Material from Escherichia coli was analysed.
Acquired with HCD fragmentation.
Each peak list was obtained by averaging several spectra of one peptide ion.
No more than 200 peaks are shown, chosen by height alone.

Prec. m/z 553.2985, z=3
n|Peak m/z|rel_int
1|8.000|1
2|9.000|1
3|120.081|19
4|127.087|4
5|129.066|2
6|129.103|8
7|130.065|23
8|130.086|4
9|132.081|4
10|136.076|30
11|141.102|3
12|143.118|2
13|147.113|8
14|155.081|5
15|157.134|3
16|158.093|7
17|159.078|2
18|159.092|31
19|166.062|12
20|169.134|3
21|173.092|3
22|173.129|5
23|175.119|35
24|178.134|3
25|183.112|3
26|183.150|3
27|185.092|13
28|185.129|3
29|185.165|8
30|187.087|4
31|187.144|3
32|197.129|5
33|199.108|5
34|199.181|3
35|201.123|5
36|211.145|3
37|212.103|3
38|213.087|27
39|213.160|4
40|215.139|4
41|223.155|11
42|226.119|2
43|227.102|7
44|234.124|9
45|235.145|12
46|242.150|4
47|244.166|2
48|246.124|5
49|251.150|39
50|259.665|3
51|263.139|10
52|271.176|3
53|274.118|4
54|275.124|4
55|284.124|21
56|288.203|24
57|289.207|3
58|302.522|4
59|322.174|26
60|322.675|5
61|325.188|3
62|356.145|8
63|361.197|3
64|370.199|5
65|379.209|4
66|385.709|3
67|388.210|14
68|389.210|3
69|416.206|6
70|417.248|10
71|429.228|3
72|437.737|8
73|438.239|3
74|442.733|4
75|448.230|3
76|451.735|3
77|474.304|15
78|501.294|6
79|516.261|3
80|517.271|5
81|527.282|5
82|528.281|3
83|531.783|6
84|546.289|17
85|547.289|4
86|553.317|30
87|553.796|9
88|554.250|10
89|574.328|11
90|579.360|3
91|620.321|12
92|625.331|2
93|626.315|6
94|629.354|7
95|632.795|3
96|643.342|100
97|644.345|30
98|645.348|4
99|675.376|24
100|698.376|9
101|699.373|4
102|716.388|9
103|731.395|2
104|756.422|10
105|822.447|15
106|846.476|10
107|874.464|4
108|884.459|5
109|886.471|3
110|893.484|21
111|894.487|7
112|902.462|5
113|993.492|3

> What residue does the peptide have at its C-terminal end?
Arginine, written R.

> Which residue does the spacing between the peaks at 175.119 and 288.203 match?
Between the peaks lies a gap of 113.084, matching leucine or isoleucine (L/I), for which the residue mass is 113.084.

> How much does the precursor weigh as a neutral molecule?
1656.874 Da, i.e. (m/z − 1.00728) × 3.

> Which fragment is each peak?
  175.12 y(1)
  288.20 y(2)
  417.25 y(3)
  546.29 y(4)
  643.34 y(5)
  322.17 y(5)++
  756.42 y(6)
  251.15 b(2)
  388.21 b(3)
  501.29 b(4)
  629.35 b(5)
  716.39 b(6)
  902.46 b(7)
  451.74 b(7)++
  158.09 y(1)-NH3
  271.18 y(2)-NH3
  528.28 y(4)-H2O
  625.33 y(5)-H2O
  626.32 y(5)-NH3
  370.20 b(3)-H2O
  698.38 b(6)-H2O
  884.46 b(7)-H2O
  442.73 b(7)-H2O++
  223.16 a(2)
  874.46 a(7)
  183.15 int. LP-CO
  199.11 int. PE-CO
  211.15 int. LP
  227.10 int. PE
  242.15 int. LQ
  246.12 int. SW-CO
  274.12 int. SW
  275.12 int. HH
  356.15 int. PEE
  379.21 int. HLQ
  516.26 int. HHLQ
  159.09 imm. W
  289.21 y(2) iso1
  322.68 y(5)++ iso1
  389.21 b(3) iso1
  547.29 y(4) iso1
  644.35 y(5) iso1
  645.35 y(5) iso2
  699.37 b(6)-H2O iso1

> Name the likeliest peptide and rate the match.
#1 IHHLQSWLPEELR	99%

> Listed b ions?
b2, b3, b4, b5, b6 and b7.

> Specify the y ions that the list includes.
y1, y2, y3, y4, y5 and y6.

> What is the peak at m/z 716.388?
Identity of m/z 716.388: b(6) - the first 6 residues (IHHLQS), charge 1+.